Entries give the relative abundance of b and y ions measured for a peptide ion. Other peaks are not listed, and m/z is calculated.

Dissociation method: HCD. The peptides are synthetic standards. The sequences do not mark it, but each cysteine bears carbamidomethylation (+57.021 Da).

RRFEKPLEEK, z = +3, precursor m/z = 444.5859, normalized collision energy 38
717.42: 19 b5
615.33: 17 y5
593.32: 31 b9(2+)
589.32: 55 b4
528.80: 100 b8(2+)
518.28: 9 y4
464.28: 66 b7(2+)
460.28: 9 b3
407.74: 28 b6(2+)
359.21: 88 b5(2+)
295.16: 53 b4(2+)
276.16: 35 y2
157.11: 12 b2(2+)
147.11: 99 y1

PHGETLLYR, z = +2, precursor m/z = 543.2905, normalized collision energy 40
988.52: 10 y8
851.46: 100 y7
794.44: 16 y6
748.40: 1 b7
665.40: 20 y5
635.31: 2 b6
564.35: 7 y4
494.76: 69 y8(2+)
451.27: 6 y3
421.18: 2 b4
338.18: 7 y2
292.14: 4 b3
235.12: 71 b2
175.12: 36 y1

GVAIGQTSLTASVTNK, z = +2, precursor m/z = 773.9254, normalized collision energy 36
1390.75: 1 y14
1319.72: 3 y13
1206.63: 32 y12
1149.61: 4 y11
1021.55: 26 y10
920.50: 24 y9
833.47: 12 y8
720.39: 31 y7
660.36: 3 y13(2+)
619.34: 23 y6
548.30: 30 y5
511.28: 1 y10(2+)
461.27: 14 y4
398.24: 2 b5
362.20: 33 y3
341.22: 4 b4
261.16: 15 y2
228.13: 100 b3
157.10: 48 b2
147.11: 7 y1

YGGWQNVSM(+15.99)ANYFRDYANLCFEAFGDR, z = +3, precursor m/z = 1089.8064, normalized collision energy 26
1524.16: 4 y25(2+)
1462.64: 5 y12
1402.61: 25 y23(2+)
1338.58: 61 y22(2+)
1299.58: 15 y11
1281.56: 31 y21(2+)
1232.03: 100 y20(2+)
1228.54: 12 y10
1224.51: 8 b11
1188.51: 12 y19(2+)
1134.00: 4 b19(2+)
1114.99: 25 y18(2+)
1114.50: 8 y9
1079.48: 23 y17(2+)
1022.45: 14 y16(2+)
1001.41: 22 y8
940.92: 14 y15(2+)
903.39: 5 b15(2+)
867.39: 7 y14(2+)
841.38: 16 y7
805.36: 19 b7
789.34: 5 y13(2+)
706.29: 8 b6
694.32: 4 y6
592.25: 18 b5
565.27: 12 y5
494.24: 8 y4
464.19: 14 b4
347.17: 4 y3
278.11: 8 b3
221.09: 5 b2
175.12: 18 y1

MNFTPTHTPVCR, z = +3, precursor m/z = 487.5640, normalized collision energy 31
1068.53: 5 y9
967.48: 62 y8
870.43: 15 y7
769.38: 24 y6
665.32: 14 y11(2+)
632.32: 56 y5
608.30: 9 y10(2+)
534.77: 26 y9(2+)
531.27: 100 y4
514.24: 3 b9(2+)
484.24: 80 y8(2+)
435.72: 12 y7(2+)
434.22: 3 y3
393.16: 2 b3
385.19: 29 y6(2+)
335.15: 2 y2
266.14: 2 y4(2+)
246.09: 35 b2
175.12: 15 y1